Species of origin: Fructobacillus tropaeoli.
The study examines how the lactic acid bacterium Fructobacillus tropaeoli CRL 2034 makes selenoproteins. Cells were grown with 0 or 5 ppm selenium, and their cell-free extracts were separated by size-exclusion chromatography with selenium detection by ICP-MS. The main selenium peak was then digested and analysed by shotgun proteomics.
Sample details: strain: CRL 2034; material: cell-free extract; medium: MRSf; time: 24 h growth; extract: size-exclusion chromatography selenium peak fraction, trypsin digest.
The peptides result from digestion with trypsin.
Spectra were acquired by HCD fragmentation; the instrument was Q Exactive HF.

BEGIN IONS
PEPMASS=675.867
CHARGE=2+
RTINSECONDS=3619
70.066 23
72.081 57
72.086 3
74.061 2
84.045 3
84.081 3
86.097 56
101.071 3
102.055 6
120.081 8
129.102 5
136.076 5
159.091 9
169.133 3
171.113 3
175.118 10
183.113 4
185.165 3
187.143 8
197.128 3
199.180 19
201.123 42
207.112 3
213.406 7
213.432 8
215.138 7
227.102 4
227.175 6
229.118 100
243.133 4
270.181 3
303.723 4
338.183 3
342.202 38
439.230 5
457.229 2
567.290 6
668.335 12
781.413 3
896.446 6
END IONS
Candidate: VELIDLTQTYR
Conf.: very strong, 99%
PTMs: none; Formula: C60H99N15O20; Monoisotopic mass: 1349.7191 Da; Matched intensity: 81%; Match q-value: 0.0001; Residues the ladder does not order: V1-E2
Annotation: 175.118 is y1+ | 338.183 is y2+ | 439.230 is y3+ | 567.290 is y4+ | 668.335 is y5+ | 781.413 is y6+ | 896.446 is y7+ | 229.118 is b2+ | 342.202 is b3+ | 201.123 is a2+ | 187.143 is int(LT-CO) | 197.128 is int(LT-H2O) | 199.180 is int(LI-CO) | 215.138 is int(LT) | 227.175 is int(LI) | 243.133 is int(EL) | 72.081 is immonium V | 74.061 is immonium T | 84.045 is immonium E-H2O | 86.097 is immonium L/I | 101.071 is immonium Q | 102.055 is immonium E | 136.076 is immonium Y